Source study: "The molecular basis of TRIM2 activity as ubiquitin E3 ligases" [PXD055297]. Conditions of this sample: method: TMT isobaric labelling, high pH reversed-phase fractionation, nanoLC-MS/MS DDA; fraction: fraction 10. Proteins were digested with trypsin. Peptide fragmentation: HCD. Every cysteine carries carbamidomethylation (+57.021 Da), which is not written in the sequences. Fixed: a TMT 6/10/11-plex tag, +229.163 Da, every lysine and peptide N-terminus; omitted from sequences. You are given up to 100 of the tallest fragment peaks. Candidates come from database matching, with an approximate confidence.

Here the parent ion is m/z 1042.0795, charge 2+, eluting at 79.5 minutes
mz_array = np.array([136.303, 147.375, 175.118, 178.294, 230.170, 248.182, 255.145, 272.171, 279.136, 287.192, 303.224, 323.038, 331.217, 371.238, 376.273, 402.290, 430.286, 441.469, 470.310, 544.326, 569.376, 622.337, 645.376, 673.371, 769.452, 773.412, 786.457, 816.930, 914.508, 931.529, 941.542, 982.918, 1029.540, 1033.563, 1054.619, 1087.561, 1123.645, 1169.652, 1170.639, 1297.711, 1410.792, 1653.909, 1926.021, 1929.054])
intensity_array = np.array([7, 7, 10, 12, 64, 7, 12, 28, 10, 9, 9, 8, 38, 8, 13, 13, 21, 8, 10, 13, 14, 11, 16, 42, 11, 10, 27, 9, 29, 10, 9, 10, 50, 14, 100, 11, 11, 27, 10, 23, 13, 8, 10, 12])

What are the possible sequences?
TVNELQN[Deamidated]LTAAEVVVPR
Est. probability: 0.99

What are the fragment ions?
| m/z | ion |
|---|---|
| 1054.619 | y10 |
| 230.170 | intact tag |
| 1029.540 | b7 |
| 673.371 | b4 |
| 331.217 | b1 |
| 914.508 | b6 |
| 272.171 | y2 |
| 1169.652 | y11 |
| 786.457 | b5 |
| 1297.711 | y12 |
| 430.286 | b2 |
| 645.376 | a4 |
| 569.376 | y5 |
| 1033.563 | precursor-NH3^2 |
| 402.290 | a2 |
| 544.326 | b3 |
| 1410.792 | y13 |
| 255.145 | y2-NH3 |
| 769.452 | y7 |
| 175.118 | y1 |
| 470.310 | y4 |
| 941.542 | y9 |
| 303.224 | a1 |
| 371.238 | y3 |

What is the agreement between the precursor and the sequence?
-3.8 ppm, based on a calculated m/z of 1042.0835.

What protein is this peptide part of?
Insulin-like growth factor 2 mRNA-binding protein 1 (IGF2BP1, Q9NZI8, Homo sapiens), residues 509 to 525; number of other genes with the same peptide: 1.

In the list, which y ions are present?
y1, y2, y3, y4, y5, y7, y9, y10, y11, y12 and y13.

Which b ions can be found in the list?
b1, b2, b3, b4, b5, b6 and b7.